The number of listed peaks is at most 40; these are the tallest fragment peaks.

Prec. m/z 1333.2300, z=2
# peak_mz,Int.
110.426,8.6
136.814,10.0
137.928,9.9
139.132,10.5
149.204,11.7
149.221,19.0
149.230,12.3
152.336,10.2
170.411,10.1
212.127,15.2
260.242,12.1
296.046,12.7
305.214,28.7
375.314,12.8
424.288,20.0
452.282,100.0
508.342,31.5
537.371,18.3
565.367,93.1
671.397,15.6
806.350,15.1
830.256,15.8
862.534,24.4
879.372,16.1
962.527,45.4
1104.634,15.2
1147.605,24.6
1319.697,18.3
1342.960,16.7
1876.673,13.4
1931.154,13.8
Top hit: (tmtpro)-FLPTVGGQLETAGQGFSYGK(tmtpro), 0.90
Mods: a TMTpro tag on the N-terminus and a TMTpro tag on K20 | Molecular formula: C110[13C]14H191N25[15N]4O35 | Monoisotopic mass: 2664.4408 Da | Mass error: +1.7 ppm | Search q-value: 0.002 | Observed mass: 2664.445 Da
Matched peaks: 452.282 b1 | 565.367 b2 | 962.527 y6 | 508.342 y2 | 305.214 whole tag | 1147.605 y8 | 862.534 b5 | 424.288 a1 | 537.371 a2 | 1319.697 y10 | 1104.634 b8

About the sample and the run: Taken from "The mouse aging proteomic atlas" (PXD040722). Sample origin: Mus musculus. Sample details: strain: C57BL/6J; genotype: wild type; mixed in run: ages 6, 15, 24 and 30 months. Digestion of the proteins employed trypsin. For these measurements the instrument was Orbitrap Fusion Lumos.